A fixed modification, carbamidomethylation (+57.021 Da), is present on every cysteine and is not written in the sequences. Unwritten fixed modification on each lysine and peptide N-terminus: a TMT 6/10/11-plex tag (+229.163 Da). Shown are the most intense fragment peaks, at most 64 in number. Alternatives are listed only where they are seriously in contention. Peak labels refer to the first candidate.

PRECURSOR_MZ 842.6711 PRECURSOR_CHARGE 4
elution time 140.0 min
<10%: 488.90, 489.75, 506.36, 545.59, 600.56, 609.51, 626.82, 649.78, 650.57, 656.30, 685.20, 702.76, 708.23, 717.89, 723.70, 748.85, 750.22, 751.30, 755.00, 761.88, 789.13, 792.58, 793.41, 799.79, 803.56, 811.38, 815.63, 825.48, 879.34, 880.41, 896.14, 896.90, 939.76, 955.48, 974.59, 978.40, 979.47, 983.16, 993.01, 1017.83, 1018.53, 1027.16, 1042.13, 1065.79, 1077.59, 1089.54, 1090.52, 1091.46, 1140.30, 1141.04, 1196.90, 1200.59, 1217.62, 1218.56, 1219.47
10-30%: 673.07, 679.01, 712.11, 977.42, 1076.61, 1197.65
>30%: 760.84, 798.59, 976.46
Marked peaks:
mz,ion
976.46,y8
488.90,y8²⁺
1089.54,y9 +L
1217.62,y10 +Q
896.14,b13²⁺
1140.30,b18²⁺
760.84,b18³⁺
1196.90,b19²⁺ +L
1090.52,y9 13C
Peptide candidates: {"FHIYNGTRPCESVSSSVQLPEDELFAR": "90%"}
Molecular formula: C145[13C]4H228N39[15N]O47S; Calculated mass: 3366.6506 Da; Matched intensity: 30%; Cleavages seen: 4 of 26; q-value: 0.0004; Protein match: Ubiquitin carboxyl-terminal hydrolase 9X (USP9X, Q93008); Species: Homo sapiens; Measured neutral mass: 3366.655 Da; Residues whose order the peaks leave open: F1-V13, S14-V17, P20-R27

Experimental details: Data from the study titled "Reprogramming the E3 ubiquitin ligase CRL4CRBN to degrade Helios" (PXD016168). Sample organism: Homo sapiens. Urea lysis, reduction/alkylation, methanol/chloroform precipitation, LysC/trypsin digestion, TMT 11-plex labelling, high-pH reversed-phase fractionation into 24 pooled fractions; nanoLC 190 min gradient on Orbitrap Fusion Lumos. Proteins were cut into peptides with trypsin. Data were collected with CID fragmentation on Orbitrap Fusion Lumos. MS2 resolution: low (0.5 m/z tolerance).